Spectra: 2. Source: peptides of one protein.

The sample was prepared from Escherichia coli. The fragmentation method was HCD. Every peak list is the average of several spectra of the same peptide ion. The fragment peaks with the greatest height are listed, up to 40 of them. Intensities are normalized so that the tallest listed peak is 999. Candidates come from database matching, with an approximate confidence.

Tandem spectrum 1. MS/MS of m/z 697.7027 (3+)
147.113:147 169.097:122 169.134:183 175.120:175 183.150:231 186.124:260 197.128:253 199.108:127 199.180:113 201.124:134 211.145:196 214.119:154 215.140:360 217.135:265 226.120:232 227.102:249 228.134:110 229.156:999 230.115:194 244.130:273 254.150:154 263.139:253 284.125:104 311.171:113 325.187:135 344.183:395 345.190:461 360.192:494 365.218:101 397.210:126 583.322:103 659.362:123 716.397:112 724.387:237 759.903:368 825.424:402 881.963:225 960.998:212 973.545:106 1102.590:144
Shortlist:
* GLGTLMAMTLESVARQEGVK [very high]
Labelled peaks:
mz,ion
147.113,y1
973.545,y9
1102.590,y10
724.387,y13²⁺
759.903,y14²⁺
825.424,y15²⁺
881.963,y16²⁺
960.998,y18²⁺
228.134,b3
229.156,y2-NH3
311.171,b4-H2O
344.183,int(TLE)

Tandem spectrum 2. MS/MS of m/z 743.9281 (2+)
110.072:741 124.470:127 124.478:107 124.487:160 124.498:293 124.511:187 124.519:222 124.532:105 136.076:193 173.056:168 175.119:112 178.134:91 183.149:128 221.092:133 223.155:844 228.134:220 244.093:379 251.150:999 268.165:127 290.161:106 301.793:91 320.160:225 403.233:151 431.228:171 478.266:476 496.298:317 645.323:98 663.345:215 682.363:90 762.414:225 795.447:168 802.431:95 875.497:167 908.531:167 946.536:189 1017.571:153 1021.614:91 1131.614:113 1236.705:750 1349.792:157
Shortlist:
* HLGGTIILADAHIR [very high]
Labelled peaks:
mz,ion
175.119,y1
496.298,y4
682.363,y6
795.447,y7
908.531,y8
1021.614,y9
1236.705,y12
1349.792,y13
251.150,b2
290.161,b3-H2O
223.155,a2
228.134,int(LGG)
110.072,imm. H

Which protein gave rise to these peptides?
Probable acyltransferase FabY (fabY, P0ADQ2).

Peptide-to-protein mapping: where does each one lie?
GLGTLMAMTLESVARQEGVK (100-119), HLGGTIILADAHIR (244-257).

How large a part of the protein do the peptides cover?
Residues covered: 34; residues in the protein: 329; coverage: 10%.